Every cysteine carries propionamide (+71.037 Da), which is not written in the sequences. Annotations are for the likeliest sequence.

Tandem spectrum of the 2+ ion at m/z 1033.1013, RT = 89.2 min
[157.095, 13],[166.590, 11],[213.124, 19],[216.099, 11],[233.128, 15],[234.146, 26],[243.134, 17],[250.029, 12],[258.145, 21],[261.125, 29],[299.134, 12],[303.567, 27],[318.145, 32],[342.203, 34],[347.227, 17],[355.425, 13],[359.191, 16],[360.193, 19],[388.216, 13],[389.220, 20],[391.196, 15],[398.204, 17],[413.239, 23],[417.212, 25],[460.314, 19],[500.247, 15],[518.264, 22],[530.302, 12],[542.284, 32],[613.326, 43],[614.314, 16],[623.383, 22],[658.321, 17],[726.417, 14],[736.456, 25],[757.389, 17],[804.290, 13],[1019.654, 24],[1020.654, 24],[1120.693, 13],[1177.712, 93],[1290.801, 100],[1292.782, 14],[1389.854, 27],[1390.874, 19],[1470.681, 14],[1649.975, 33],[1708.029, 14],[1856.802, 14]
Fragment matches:
234.146: y2 +SK
347.227: y3 +L
460.314: y4 +L
623.383: y5 +Y
736.456: y6 +L
1019.654: y9 +GLI
1120.693: y10 +T
1177.712: y11 +G
1290.801: y12 +L
1389.854: y13 +V
1649.975: y15 +PY
258.145: b3 +TGV
359.191: b4 +T
398.204: b5-18
658.321: b7-18
757.389: b8-18
157.095: int(GV)
216.099: int(GTG)
233.128: int(PY-28)
261.125: int(PY)
318.145: int(GPY)
360.193: int(PYV)
417.212: int(GPYV)
1020.654: y9 isotope
Candidate peptides:
1. TGVTGPYVLGTGLILYLLSK (very strong)
Theoretical neutral mass: 2064.1871 Da; Precursor error: +0.5 ppm; Bonds covered: 13 of 19; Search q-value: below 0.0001; Order taken from the database: T1-V3, P6-Y7, G12-I14, S19-K20

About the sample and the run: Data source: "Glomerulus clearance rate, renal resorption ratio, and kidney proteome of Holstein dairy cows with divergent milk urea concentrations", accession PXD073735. The biological material was derived from Bos taurus. The enzyme used for digestion was trypsin. Instrument = Q Exactive HF.